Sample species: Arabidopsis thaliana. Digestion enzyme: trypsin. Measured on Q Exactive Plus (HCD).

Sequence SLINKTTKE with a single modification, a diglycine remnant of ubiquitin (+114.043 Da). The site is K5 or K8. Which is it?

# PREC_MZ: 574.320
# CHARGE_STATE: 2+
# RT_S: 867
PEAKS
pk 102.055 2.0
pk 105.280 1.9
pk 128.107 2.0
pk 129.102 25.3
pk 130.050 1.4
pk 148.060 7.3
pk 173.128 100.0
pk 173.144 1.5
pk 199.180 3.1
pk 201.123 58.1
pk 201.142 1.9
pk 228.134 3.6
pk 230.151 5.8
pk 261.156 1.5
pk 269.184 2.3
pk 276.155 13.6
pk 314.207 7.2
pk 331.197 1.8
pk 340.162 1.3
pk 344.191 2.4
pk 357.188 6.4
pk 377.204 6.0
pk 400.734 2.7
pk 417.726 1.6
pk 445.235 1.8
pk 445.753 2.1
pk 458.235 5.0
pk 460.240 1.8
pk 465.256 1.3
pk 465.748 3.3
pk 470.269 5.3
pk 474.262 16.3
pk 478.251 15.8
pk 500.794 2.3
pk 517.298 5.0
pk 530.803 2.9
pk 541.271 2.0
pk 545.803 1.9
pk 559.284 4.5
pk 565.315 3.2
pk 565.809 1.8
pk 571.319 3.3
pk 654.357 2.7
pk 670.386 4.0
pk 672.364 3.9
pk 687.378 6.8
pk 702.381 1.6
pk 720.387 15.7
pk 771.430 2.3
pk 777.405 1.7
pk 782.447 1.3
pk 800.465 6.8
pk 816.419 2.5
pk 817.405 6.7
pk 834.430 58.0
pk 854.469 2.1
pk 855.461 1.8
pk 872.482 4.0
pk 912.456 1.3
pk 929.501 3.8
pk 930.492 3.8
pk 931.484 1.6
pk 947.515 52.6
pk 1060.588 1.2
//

Modification at K5 explains y(2) at 276.155, y(3) at 377.204 and y(4) at 478.251; modification at K8 does not. The site is K5: SLINK(+114.04)TTKE.

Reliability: 99%
Fragment annotation:
mz,ion
102.055,immonium E
130.050,y(1)-H2O
148.060,y(1)
173.128,a(2)
201.123,b(2)
228.134,internal IN
230.151,internal TK
276.155,y(2)
314.207,b(3)
331.197,internal TTK
344.191,internal K(+114.04)T
357.188,internal NK(+114.04)
377.204,y(3)
458.235,internal NK(+114.04)T
460.240,y(4)-H2O
465.256,y(7)-H2O++
465.748,y(7)-NH3++
470.269,internal INK(+114.04)
474.262,y(7)++
478.251,y(4)
500.794,b(8)++
530.803,y(8)++
559.284,internal NK(+114.04)TT
565.315,precursor-H2O++
565.809,precursor-NH3++
571.319,internal INK(+114.04)T
670.386,b(5)
702.381,y(5)-H2O
720.387,y(5)
771.430,b(6)
816.419,y(6)-H2O
817.405,y(6)-NH3
834.430,y(6)
854.469,b(7)-H2O
855.461,b(7)-NH3
872.482,b(7)
929.501,y(7)-H2O
930.492,y(7)-NH3
947.515,y(7)